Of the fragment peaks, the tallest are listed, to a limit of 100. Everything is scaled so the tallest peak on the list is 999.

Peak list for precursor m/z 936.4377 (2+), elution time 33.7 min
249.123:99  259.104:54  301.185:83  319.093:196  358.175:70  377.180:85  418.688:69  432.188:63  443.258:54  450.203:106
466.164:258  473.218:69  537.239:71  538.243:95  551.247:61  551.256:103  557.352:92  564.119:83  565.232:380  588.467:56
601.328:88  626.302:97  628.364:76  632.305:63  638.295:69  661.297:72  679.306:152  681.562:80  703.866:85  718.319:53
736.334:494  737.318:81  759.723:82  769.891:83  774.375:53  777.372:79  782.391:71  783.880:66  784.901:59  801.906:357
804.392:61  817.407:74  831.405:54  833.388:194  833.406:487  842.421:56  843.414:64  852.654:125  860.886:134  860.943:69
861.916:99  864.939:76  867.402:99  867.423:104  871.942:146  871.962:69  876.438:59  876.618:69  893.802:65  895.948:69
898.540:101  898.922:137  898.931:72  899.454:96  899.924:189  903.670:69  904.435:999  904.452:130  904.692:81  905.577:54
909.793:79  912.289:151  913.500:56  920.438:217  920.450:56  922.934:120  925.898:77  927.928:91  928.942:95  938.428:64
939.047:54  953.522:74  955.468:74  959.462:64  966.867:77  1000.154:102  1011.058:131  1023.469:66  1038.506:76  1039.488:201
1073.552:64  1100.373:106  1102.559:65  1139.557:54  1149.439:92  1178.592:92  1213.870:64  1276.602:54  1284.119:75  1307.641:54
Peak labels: y4 (450.203), y5 (551.247), y7 (679.306), y8 (736.334), y10 (920.450), y13 (1307.641), y14^2 (703.866), b2 (319.093), b3 (466.164), b4 (565.232), b8 (1023.469), b15^2 (833.406), b16^2 (898.922), y4-H2O (432.188), y7-H2O (661.297), y8-H2O (718.319), y9-H2O (831.405), b8-CH4SO (959.462), a4 (537.239), precursor-CH4SO^2 (904.435), precursor-NH3^2 (927.928), int ATK (301.185)
ID: [Acetyl]-M[Oxidation]EFVMKQALGGATKDMG (prob. 99%)
Elemental formula: C79H130N20O26S3
Explained intensity: 37%
Bonds covered: 11 of 16
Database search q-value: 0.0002
Protein: Complexin-1 (Cplx1, P63040)
Taxon: Mus musculus
Order taken from the database: M1-E2, M5-Q7, G11-A12, K14-D15

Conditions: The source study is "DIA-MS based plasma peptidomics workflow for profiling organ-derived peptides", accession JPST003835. The sample material stems from Mus musculus. Sample details: material: cerebellum; extract: endogenous peptide extract. Data were acquired on peptides that had not been treated with a protease. MS instrument: timsTOF HT.